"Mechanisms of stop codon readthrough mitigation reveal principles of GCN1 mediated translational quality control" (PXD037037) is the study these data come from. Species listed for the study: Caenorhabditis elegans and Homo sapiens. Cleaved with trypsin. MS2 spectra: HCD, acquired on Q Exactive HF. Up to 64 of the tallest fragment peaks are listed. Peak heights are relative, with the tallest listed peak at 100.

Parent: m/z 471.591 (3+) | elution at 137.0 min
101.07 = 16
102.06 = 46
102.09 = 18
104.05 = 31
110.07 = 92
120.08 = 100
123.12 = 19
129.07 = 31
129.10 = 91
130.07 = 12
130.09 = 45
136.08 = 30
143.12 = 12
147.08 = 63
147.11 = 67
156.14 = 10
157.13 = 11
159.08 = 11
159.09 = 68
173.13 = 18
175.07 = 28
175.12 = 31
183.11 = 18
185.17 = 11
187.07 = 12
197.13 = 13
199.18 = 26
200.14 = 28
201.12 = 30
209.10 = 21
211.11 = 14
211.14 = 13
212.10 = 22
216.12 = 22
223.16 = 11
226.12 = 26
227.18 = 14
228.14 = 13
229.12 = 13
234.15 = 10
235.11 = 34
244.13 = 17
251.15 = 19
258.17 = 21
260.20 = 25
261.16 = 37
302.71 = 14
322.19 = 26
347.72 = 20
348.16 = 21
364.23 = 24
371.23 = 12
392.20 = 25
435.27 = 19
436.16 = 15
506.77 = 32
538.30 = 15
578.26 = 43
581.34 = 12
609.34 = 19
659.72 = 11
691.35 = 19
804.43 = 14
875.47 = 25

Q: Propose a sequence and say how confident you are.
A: SSLLHALLGEMNK (99%)

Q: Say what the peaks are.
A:
mz,ion
110.07,immonium H
129.10,y1-H2O
147.11,y1
147.08,a2
102.06,immonium E
130.09,y1-NH3
578.26,y5
261.16,y2
506.77,y9++
104.05,immonium M
175.07,b2
322.19,LHA internal
392.20,y3
875.47,y8
364.23,LLH internal
609.34,b6
435.27,LLHA internal
691.35,y6
244.13,y2-NH3
538.30,b5
804.43,y7
581.34,a6

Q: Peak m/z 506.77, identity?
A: The peak at m/z 506.77 belongs to y9++, i.e. the last 9 residues (HALLGEMNK), charge 2+.

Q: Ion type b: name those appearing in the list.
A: b2, b5 and b6.

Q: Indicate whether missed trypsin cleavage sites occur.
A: It has none.